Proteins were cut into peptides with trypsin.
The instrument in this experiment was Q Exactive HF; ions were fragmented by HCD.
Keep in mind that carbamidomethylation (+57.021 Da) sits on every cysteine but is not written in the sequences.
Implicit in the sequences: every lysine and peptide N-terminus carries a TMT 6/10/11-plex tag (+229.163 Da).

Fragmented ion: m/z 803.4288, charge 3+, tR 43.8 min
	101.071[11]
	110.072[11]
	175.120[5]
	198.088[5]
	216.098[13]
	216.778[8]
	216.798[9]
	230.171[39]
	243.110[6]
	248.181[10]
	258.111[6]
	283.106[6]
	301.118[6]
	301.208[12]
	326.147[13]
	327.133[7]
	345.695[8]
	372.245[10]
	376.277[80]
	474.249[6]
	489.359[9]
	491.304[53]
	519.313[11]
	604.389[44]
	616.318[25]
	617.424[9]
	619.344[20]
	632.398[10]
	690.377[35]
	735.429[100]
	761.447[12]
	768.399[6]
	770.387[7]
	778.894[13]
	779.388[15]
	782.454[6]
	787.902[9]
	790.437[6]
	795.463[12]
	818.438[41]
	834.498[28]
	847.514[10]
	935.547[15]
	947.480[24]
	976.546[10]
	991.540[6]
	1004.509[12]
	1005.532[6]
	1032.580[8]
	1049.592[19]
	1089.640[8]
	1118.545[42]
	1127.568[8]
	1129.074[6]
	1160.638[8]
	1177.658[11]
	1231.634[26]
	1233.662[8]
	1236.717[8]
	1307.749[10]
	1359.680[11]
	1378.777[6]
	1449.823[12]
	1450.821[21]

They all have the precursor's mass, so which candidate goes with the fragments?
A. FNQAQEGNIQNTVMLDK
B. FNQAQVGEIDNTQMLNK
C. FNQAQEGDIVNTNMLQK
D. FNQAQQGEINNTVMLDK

A fits best.

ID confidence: 0.99
Explained peaks:
| m/z | ion |
|---|---|
| 735.429 | y4 |
| 376.277 | y1 |
| 491.304 | y2 |
| 604.389 | y3 |
| 1118.545 | b8 |
| 818.438 | b5 |
| 230.171 | whole tag |
| 690.377 | b4 |
| 834.498 | y5 |
| 1231.634 | b9 |
| 947.480 | b6 |
| 619.344 | b3 |
| 1049.592 | y7 |
| 935.547 | y6 |
| 216.098 | internal NT |
| 1004.509 | b7 |
| 1177.658 | y8 |
| 1359.680 | b10 |
| 101.071 | Imm-Q |
| 243.110 | internal NQ |
| 283.106 | internal EGN-H2O |
| 258.111 | internal QE |
| 301.118 | internal EGN |
| 198.088 | internal NT-H2O |